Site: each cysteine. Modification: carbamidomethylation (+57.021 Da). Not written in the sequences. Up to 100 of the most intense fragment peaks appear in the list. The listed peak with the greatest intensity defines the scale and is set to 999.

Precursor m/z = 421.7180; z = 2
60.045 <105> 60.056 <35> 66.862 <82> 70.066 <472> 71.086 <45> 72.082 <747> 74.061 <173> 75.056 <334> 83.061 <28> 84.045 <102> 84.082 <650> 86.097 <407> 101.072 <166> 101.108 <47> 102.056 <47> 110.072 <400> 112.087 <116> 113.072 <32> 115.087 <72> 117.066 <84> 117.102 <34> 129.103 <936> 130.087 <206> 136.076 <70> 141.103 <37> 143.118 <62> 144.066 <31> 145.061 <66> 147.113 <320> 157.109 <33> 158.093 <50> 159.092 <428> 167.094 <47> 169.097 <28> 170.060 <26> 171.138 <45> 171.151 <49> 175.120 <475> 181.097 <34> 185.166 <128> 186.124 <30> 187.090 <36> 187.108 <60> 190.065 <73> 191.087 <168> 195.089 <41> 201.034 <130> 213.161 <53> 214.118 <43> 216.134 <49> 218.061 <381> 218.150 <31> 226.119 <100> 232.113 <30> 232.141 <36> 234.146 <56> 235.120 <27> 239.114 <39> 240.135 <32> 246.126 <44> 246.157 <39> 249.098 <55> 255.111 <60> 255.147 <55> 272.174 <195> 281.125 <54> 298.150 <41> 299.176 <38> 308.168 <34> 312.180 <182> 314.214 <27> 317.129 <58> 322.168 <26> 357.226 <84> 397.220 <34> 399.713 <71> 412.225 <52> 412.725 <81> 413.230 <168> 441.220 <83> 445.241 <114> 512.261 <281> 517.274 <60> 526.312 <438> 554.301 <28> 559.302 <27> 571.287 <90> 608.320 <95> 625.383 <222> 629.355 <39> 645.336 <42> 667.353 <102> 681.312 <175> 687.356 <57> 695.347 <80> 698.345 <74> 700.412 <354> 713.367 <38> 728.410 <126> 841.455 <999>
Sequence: GCVLTHR
Confidence: 0.95
Molecular formula: C34H59N13O10S
Theoretical neutral mass: 841.4229 Da
Mass error: -1.7 ppm
Bonds covered: 5 of 6
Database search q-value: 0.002
Protein match: Acyl-CoA synthetase (SRIMR7_30350, A0ABY3Z824)
Location: 195-201
Residues the ladder does not order: G1-C2
What each peak is: V immonium 72.082 | T immonium 74.061 | L/I immonium 86.097 | H immonium 110.072 | R-NH3 immonium 112.087 | y1-H2O 157.109 | y1-NH3 158.093 | y1 175.120 | a2 190.065 | b2 218.061 | y4-NH3++ 255.147 | y2 312.180 | b3 317.129 | y3 413.230 | y4 526.312 | y5 625.383

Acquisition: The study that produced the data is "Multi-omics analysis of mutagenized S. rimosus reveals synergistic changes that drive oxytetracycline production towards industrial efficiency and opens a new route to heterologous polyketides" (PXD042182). The sample material stems from Streptomyces rimosus subsp. rimosus. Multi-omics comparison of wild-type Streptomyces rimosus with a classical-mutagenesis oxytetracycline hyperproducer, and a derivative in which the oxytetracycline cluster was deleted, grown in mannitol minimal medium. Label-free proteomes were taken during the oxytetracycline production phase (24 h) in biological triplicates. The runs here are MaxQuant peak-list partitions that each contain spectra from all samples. Recorded for this sample: material: cells. Proteolysis: trypsin. The experiment used Q Exactive HF as its mass spectrometer. Charge deconvolution was applied to those fragments whose charge was readable.